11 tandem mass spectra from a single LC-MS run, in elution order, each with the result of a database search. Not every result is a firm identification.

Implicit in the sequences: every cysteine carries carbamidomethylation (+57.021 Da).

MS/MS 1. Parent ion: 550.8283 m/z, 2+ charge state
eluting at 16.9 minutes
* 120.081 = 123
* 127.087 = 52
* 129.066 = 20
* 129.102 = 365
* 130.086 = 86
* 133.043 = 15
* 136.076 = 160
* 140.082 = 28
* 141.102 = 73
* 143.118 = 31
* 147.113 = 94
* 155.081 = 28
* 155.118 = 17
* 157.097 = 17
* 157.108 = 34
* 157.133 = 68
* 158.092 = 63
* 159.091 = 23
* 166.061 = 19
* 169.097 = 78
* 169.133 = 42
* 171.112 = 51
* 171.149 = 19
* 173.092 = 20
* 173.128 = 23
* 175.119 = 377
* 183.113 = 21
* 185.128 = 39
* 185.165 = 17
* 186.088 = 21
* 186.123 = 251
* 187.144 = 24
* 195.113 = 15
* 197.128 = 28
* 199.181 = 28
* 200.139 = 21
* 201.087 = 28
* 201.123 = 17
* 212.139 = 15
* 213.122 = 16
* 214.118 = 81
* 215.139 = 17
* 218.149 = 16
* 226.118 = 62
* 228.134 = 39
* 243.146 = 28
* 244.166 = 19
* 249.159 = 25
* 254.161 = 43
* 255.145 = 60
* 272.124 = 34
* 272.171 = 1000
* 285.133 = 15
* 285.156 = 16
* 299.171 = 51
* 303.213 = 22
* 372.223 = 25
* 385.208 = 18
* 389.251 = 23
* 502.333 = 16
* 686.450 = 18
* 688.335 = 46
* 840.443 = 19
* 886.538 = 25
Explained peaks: y1 +K 147.113, y3 +NK 389.251, y4 +I 502.333, y6 +AI 686.450, y8 +AE 886.538, b2 +NV 214.118, b3 +A 285.156, y1-H2O 129.102, y1-NH3 130.086, y3-NH3 372.223, a2 186.123
Plausible peptides:
1. NVAEAIINKK picked at isotope +1 (likely, 75%)

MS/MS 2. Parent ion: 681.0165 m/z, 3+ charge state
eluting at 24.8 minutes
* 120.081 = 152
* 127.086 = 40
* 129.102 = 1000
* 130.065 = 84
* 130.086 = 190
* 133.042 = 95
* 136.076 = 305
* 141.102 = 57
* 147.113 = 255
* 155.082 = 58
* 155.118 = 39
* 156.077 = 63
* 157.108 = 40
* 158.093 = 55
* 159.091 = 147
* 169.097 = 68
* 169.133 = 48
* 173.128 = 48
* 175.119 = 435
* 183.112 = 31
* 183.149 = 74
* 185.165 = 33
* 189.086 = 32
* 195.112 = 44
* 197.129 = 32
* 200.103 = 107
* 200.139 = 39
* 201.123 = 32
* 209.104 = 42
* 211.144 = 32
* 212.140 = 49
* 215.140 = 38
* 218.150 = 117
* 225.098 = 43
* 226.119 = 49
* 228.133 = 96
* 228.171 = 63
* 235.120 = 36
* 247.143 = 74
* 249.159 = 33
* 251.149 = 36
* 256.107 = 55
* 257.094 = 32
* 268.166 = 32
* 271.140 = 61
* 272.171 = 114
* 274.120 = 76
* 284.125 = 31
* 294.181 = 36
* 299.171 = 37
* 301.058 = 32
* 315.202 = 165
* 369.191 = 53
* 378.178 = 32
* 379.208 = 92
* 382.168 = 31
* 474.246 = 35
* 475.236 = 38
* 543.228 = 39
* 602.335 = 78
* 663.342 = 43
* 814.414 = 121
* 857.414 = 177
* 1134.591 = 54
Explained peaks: y1 +K 147.113, y2 +A 218.150, y3 +P 315.202, y4 +C 475.236, y8 857.414, b2 +KV 228.171, y1-H2O 129.102, y1-NH3 130.086, y2-H2O 200.139, y2-NH3 201.123, b2-NH3 211.144, int(QAA) 271.140, int(PGE) 284.125, int(VQA) 299.171, Imm-C(cam) 133.042, Imm-Y 136.076
Plausible peptides:
1. KVQAAQYVASHPGEVCPAK picked at isotope +1 (probable, 90%)
Modified residues: only the fixed ones; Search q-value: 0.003

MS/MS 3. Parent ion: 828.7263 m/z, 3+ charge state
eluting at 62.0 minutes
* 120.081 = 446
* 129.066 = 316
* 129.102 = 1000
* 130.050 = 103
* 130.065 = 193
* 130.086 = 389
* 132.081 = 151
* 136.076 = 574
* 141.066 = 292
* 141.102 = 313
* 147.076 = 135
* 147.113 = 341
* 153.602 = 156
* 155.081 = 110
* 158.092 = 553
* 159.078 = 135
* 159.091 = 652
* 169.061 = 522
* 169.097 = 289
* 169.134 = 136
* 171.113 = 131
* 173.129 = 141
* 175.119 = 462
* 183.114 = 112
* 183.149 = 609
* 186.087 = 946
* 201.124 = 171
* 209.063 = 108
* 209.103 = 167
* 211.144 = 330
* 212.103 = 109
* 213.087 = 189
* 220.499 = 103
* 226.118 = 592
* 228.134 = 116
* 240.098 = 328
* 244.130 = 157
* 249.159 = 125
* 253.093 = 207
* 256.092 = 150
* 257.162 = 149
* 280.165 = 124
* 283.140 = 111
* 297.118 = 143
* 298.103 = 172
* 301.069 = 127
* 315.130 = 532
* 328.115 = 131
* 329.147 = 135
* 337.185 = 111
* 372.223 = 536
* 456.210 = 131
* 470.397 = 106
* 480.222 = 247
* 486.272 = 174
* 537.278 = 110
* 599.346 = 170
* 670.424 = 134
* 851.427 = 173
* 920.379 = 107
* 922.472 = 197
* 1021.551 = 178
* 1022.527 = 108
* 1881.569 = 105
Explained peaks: y1 +K 147.113, y3 +PQ 372.223, y5 +LN 599.346, y7 +HD 851.427, y8 +A 922.472, b2 +NA 186.087, b3 +E 315.130, y1-H2O 129.102, y1-NH3 130.086, y2-H2O 257.162, b2-NH3 169.061, b3-H2O 297.118, b3-NH3 298.103, a2 158.092, int(PDD) 328.115, int(AEQ) 329.147, int(PDDK) 456.210, int(HDLN) 480.222, Imm-Y 136.076, Imm-W 159.091
Plausible peptides:
1. NAEQPDDKYDWVVAHDLNPQK picked at isotope +2 (probable, 90%)
Modified residues: none

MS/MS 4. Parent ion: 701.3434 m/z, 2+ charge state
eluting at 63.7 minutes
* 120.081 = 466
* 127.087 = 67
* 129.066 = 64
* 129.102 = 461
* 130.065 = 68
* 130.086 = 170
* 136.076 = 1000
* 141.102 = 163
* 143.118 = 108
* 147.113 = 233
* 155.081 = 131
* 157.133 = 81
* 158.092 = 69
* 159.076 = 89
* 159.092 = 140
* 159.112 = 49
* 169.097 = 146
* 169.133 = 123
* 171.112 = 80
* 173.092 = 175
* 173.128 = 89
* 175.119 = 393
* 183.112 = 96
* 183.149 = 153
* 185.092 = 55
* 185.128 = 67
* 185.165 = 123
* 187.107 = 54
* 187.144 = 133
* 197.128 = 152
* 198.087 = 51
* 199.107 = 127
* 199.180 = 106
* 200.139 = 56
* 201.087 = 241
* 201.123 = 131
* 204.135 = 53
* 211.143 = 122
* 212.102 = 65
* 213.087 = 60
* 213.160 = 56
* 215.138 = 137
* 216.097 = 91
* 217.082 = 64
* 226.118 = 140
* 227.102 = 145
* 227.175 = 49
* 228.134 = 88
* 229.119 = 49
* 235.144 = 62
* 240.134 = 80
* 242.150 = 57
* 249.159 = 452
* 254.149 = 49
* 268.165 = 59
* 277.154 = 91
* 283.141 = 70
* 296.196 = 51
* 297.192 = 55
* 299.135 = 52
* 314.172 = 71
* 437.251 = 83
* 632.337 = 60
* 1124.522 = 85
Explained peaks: none made
Plausible peptides: no confident match

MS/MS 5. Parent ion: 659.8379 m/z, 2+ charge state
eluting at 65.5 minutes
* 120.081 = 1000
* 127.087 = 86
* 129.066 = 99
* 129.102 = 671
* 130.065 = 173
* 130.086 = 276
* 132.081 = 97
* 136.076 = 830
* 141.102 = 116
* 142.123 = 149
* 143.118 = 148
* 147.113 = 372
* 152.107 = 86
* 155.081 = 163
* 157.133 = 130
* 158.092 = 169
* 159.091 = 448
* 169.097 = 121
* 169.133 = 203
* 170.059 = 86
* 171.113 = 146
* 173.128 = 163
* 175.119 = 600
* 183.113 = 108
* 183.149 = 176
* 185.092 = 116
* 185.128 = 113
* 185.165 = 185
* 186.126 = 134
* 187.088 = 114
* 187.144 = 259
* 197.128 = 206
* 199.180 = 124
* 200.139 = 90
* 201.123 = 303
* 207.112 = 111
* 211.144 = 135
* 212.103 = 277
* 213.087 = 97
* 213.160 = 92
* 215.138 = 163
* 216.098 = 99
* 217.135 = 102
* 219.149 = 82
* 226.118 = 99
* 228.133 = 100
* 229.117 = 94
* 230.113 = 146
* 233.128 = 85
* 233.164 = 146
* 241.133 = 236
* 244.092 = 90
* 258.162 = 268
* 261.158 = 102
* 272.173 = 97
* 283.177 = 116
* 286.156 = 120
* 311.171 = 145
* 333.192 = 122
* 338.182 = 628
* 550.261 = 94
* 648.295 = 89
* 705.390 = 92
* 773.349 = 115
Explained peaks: y1 +K 147.113, y2 +W 333.192, y5 +DEA 648.295, b2 +LT 215.138, y1-H2O 129.102, y1-NH3 130.086, b2-H2O 197.128, a2 187.144, Imm-W 159.091
Plausible peptides:
1. LTQDLVDEAWK picked at isotope +1 (likely, 65%)

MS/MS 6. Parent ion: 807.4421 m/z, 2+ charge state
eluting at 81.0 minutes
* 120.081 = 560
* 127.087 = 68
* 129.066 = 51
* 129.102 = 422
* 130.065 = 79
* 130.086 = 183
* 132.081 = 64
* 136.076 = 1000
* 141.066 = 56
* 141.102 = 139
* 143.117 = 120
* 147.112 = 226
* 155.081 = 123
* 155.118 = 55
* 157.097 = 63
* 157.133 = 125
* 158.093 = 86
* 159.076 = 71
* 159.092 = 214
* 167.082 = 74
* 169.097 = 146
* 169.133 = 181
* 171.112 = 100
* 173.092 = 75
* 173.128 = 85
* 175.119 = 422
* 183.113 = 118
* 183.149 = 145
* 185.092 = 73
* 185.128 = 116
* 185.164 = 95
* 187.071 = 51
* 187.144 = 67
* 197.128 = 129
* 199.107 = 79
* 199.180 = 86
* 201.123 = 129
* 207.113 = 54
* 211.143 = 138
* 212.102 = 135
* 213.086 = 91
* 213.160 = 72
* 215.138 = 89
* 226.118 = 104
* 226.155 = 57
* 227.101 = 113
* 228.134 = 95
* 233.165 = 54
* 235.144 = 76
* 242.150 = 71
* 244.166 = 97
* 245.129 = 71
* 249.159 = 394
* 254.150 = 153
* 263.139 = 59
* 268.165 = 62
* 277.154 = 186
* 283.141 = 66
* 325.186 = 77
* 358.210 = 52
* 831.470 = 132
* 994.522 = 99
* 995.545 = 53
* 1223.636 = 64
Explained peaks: y1 +R 175.119, y8 831.470, y9 +Y 994.522, y12 +GTA 1223.636, b2 +LY 277.154, y1-NH3 158.093, y3-NH3 358.210, a2 249.159, Imm-Y 136.076
Plausible peptides:
1. LYLGTAYGQTLGLSR picked at isotope +1 (likely, 65%)

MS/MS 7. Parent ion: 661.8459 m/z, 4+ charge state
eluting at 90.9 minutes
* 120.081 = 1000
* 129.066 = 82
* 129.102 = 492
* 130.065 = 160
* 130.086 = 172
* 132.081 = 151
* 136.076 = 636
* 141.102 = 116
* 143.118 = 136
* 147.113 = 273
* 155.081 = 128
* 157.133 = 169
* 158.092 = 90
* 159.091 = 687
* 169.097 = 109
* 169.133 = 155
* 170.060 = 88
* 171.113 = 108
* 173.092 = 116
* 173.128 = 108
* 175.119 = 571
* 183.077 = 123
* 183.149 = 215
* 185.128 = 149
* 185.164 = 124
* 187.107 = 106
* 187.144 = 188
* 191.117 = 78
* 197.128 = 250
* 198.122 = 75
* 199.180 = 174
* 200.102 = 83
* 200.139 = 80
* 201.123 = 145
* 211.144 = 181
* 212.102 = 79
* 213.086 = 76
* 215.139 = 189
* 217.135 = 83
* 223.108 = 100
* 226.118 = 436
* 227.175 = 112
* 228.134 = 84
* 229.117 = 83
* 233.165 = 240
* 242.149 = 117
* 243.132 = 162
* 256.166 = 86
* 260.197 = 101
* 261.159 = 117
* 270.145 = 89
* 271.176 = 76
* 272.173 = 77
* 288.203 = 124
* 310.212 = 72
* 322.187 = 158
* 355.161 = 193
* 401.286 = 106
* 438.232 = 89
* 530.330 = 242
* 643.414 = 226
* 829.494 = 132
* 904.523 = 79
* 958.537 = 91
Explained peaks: y1 +R 175.119, y2 +I 288.203, y3 +I 401.286, y4 +E 530.330, y5 +L 643.414, y6 +W 829.494, y7 +E 958.537, b2 +IP 211.144, y1-NH3 158.092, y2-NH3 271.176, a2 183.149, int(PQE) 355.161, Imm-W 159.091
Plausible peptides:
1. IPNTHLVMHGSSSVPQEWLEIIR picked at isotope +1 (possible, 55%)
2. IPN[+0.9840]THLVMHGSSSVPQEWLEIIR (unlikely, 25%)
3. IPNTHLVMHGSSSVPQ[+0.9840]EWLEIIR (unlikely, 5%)
The extra dalton could be deamidation or an isotope peak.

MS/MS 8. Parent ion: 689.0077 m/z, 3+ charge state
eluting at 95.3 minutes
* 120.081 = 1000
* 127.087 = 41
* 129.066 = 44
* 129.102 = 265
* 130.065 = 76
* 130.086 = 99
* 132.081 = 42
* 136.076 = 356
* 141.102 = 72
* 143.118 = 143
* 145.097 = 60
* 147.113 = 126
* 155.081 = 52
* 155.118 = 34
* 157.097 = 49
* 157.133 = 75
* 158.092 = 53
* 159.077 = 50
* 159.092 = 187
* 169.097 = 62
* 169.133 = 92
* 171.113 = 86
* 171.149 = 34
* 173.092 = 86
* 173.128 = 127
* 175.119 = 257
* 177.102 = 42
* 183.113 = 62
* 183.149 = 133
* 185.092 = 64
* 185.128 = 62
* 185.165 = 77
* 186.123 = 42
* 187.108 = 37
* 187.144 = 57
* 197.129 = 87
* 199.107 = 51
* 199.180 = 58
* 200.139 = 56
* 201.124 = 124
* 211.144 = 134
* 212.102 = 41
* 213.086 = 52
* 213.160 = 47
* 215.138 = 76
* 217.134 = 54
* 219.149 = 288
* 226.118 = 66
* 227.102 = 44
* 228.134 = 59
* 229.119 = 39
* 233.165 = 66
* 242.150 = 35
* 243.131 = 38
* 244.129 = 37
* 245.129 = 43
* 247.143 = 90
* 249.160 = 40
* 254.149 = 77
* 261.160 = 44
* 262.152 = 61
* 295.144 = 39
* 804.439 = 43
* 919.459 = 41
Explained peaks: y1 +R 175.119, y7 804.439, y8 +D 919.459, b2 +FV 247.143, y1-NH3 158.092, a2 219.149, int(TAA-H2O) 226.118, int(TAA) 244.129, Imm-F 120.081
Plausible peptides:
1. FVTAASLFDGHDASINIMR (possible, 45%)

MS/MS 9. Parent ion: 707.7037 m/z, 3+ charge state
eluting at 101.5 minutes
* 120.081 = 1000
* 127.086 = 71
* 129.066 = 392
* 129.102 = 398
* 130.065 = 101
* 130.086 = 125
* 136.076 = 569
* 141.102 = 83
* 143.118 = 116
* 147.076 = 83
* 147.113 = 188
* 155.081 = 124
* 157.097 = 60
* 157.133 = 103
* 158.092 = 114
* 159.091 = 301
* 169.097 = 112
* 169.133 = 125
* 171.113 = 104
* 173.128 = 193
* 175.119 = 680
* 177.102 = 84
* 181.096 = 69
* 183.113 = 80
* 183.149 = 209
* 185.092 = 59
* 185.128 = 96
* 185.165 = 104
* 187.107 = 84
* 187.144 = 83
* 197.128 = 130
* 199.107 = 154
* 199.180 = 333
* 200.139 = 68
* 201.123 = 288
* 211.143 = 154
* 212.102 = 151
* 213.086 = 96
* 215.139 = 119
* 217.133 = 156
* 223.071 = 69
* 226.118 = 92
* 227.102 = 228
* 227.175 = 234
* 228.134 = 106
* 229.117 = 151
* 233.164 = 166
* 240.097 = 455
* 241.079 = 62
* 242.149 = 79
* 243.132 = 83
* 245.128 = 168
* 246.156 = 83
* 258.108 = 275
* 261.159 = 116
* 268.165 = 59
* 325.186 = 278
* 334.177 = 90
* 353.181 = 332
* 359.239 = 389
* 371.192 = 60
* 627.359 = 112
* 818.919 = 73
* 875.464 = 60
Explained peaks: y1 +R 175.119, y3 +AL 359.239, y13(2+) 818.919, y14(2+) +I 875.464, b2 +EQ 258.108, b3 +I 371.192, y1-NH3 158.092, b2-H2O 240.097, b2-NH3 241.079, b3-H2O 353.181, Imm-F 120.081, Imm-Y 136.076
Plausible peptides:
1. EQIIFPEIEYDRIDALR picked at isotope +1 (likely, 80%)

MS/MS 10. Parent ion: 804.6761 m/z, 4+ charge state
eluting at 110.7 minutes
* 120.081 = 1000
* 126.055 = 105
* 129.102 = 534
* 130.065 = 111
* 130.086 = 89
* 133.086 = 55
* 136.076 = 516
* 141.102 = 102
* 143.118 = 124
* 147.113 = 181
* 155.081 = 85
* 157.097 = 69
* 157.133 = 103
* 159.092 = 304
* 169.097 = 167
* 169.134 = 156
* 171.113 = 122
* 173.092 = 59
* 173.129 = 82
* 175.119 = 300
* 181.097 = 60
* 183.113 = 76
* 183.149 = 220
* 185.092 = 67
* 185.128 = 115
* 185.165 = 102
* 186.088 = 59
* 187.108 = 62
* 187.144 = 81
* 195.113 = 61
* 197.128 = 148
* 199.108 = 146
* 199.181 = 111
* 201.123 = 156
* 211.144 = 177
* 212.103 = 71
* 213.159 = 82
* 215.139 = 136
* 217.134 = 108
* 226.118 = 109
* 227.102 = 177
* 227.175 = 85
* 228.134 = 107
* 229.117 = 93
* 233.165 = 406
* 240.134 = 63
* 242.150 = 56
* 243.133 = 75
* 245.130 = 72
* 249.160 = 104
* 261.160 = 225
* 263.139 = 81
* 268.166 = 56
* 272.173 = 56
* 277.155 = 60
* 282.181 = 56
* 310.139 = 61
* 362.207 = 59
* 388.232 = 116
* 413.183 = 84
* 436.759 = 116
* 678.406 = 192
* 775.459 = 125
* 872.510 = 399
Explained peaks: y1 +R 175.119, y6 678.406, y7 +P 775.459, y7(2+) 388.232, y8 +P 872.510, y8(2+) 436.759, b2 +FL 261.160, b3 +T 362.207, a2 233.165, int(VAA) 242.150, int(PEW) 413.183, Imm-F 120.081, Imm-W 159.092
Plausible peptides:
1. FLTPEWVAAATQLREDLGDEVPPPAHVVR picked at isotope +2 (possible, 60%)

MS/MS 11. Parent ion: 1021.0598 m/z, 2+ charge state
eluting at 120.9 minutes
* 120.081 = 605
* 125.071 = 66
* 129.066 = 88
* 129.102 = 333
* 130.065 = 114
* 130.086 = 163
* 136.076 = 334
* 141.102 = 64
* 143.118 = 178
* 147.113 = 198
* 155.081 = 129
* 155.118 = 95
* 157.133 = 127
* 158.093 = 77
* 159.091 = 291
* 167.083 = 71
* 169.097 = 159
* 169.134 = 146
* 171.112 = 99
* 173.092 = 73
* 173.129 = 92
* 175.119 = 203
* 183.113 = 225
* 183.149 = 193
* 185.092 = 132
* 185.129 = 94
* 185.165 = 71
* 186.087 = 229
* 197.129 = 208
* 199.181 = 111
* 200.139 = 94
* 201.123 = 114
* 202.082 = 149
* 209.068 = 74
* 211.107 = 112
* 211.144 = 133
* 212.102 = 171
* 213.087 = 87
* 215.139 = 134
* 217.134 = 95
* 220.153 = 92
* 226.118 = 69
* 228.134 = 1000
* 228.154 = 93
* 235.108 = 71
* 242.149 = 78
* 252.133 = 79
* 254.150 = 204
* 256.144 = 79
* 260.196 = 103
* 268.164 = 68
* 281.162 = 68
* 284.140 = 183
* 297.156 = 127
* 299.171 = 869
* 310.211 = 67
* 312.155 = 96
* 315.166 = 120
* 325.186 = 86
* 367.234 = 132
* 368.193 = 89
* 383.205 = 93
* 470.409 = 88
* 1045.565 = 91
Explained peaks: y1 +K 147.113, y2 +I 260.196, b2 +IN 228.134, b3 +A 299.171, y1-H2O 129.102, y1-NH3 130.086, b2-NH3 211.107, b3-H2O 281.162, a2 200.139, int(LNS-H2O) 297.156, int(LNS) 315.166, int(PWV) 383.205, Imm-W 159.091
Plausible peptides:
1. INALNSPWVLDDLSEIIK picked at isotope +1 (possible, 60%)

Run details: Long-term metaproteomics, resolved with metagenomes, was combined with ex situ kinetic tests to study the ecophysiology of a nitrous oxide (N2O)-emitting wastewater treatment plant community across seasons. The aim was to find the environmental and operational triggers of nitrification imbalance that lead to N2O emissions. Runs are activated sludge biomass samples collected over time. Experimental condition: organism: wastewater treatment plant microbial community; extract: total protein, tryptic peptides. The protease here was trypsin. Mass spectrometer Q Exactive Plus, fragmentation HCD.